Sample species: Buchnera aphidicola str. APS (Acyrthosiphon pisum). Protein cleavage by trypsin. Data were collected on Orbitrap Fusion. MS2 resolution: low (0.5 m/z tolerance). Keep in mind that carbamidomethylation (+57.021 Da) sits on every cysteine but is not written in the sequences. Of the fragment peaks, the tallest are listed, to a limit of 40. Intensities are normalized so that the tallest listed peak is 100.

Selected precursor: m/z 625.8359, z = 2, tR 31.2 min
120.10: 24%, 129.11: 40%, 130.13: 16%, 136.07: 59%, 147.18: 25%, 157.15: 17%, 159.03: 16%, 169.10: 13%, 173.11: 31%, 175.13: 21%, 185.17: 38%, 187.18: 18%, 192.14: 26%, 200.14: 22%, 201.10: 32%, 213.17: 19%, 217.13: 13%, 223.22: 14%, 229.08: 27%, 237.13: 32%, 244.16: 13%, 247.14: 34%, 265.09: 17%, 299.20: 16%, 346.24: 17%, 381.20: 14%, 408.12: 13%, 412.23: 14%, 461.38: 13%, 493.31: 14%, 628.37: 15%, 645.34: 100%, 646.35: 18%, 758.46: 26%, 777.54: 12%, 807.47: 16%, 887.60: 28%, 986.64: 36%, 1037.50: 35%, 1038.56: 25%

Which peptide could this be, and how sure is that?
YTVELPSNLSK
Confidence: 99%

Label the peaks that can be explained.
147.18 → y1
461.38 → y4
645.34 → y6
758.46 → y7
887.60 → y8
986.64 → y9
265.09 → b2
493.31 → b4
129.11 → y1-H2O
217.13 → y2-NH3
628.37 → y6-NH3
247.14 → b2-H2O
346.24 → b3-H2O
237.13 → a2
646.35 → y6+i

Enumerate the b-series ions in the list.
b2 and b4.

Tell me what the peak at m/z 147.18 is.
m/z 147.18, ion y1, the last residue (K), charge 1+.